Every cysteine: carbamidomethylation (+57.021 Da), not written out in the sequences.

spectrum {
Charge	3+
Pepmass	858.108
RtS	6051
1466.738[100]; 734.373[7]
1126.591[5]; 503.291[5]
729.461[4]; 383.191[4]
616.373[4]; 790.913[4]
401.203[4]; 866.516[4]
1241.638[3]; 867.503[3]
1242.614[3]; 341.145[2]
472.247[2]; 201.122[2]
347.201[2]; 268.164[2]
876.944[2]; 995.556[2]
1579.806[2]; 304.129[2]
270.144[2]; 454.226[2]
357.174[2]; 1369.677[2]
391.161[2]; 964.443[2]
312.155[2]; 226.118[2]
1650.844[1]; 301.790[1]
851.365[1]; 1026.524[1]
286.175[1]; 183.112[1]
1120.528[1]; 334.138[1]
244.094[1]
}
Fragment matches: y13+ (1466.738), y10+ (1126.591), y5+ (503.291), y7+ (729.461), y6+ (616.373), internal ADLT (401.203), y8+ (866.516), y11+ (1241.638), internal PQD (341.145), b2+ (201.122), y3+ (347.201), internal LTA-H2O (268.164), y9+ (995.556), y14+ (1579.806), b3-H2O+ (270.144), internal IPQD (454.226), b4-H2O+ (357.174), y12+ (1369.677), internal PQ (226.118), y15+ (1650.844), internal LTA (286.175), b2-H2O+ (183.112), internal FAD (334.138)
Possible peptides: {"LSSSFADLTAIPQDMEHLLGVTAR": 0.99}
PTMs: none; Formula: C112H182N30O37S; Calculated monoisotopic mass: 2571.3003 Da; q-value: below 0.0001; Protein: Uncharacterized protein (SMACR_04438, A0A8S9A540); Protein positions: 510-533; Protein's organism: Sordaria macrospora

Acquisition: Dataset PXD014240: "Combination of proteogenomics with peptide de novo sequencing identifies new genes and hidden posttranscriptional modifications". Source organism: Sordaria macrospora. Sample details: strain: R19027 (wild type); genotype: wild type; genome: PRJNA391581; material: mycelium; time: 7 days; medium: BMM liquid medium; method: trypsin digestion, pH 8. Protein cleavage by trypsin.